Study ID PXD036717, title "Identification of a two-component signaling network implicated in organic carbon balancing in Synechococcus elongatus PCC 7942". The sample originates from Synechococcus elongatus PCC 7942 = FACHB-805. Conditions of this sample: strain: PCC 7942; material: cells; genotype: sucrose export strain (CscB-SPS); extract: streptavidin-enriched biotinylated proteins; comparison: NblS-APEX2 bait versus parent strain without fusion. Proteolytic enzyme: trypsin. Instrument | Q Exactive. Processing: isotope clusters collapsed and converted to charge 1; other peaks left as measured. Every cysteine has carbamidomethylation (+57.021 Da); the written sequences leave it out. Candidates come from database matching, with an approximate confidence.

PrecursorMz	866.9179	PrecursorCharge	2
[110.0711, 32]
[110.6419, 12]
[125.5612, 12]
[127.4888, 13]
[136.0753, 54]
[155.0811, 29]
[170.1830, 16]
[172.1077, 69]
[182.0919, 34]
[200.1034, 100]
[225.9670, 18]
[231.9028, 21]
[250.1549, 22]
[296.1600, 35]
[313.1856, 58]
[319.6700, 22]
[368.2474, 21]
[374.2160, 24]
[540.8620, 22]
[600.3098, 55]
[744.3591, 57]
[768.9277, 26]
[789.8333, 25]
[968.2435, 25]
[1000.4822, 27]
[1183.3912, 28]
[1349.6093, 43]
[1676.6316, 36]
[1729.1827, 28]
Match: QAIAGYEQQGSPEAQR
Chance of being right: 0.90
Next best: none
Chemical formula: C72H113N23O27 | Mass error: +2.1 ppm | Bonds covered: 7 of 15 | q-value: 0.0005 | Source protein: TPR repeat-containing protein Synpcc7942_0270 (Synpcc7942_0270, P42460) | Position in protein: 376-391 | Measured neutral mass: 1731.821 Da | Residues whose order the peaks leave open: Q1-A2, G5-E7, G10-S11, P12-E13, A14-R16
Assigned peaks:
| m/z | ion |
|---|---|
| 136.0753 | imm(Y) |
| 172.1077 | a2 |
| 182.0919 | b2-H2O |
| 200.1034 | b2 |
| 296.1600 | b3-NH3 |
| 313.1856 | b3 |
| 374.2160 | y3 |
| 600.3098 | y5 |
| 744.3591 | y7 |
| 1000.4822 | y9 |
| 1349.6093 | y12 |